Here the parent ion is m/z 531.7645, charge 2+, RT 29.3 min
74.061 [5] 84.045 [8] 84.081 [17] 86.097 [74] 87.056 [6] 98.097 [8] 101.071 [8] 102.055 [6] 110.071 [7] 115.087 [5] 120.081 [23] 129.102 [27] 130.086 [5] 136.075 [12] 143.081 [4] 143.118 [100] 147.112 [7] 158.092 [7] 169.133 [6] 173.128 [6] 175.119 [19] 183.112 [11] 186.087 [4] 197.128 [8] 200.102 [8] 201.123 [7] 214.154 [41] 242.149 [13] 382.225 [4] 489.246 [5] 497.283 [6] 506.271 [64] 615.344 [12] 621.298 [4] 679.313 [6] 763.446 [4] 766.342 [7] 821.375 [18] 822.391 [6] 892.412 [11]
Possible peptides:
1. (cam)-LAAEDPSFR - 0.85
Theoretical neutral mass: 1061.5142 Da
Mass error: +0.3 ppm
Bonds covered: 5 of 8
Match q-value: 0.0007
Source protein: Elongation factor G, mitochondrial (PHATRDRAFT_11189, B7FVU7)
Location: 458-466
Species: Phaeodactylum tricornutum
Precursor neutral mass: 1061.514 Da
Identified fragments: imm E-H2O = 84.045; imm L/I = 86.097; imm E = 102.055; AA-CO internal = 115.087; imm F = 120.081; AA internal = 143.081; a1+ = 143.118; y1-NH3+ = 158.092; y1+ = 175.119; a2+ = 214.154; b2+ = 242.149; y4-NH3+ = 489.246; y4+ = 506.271; y5+ = 621.298; y7+ = 821.375; y8+ = 892.412

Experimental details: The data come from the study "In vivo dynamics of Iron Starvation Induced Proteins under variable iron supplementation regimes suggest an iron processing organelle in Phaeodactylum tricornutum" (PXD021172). The sample is from Phaeodactylum tricornutum. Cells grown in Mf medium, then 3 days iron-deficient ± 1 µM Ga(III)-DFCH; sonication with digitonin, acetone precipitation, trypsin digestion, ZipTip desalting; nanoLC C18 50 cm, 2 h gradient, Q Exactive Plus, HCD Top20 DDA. The proteins were cleaved with trypsin. The measurements were made on Q Exactive Plus.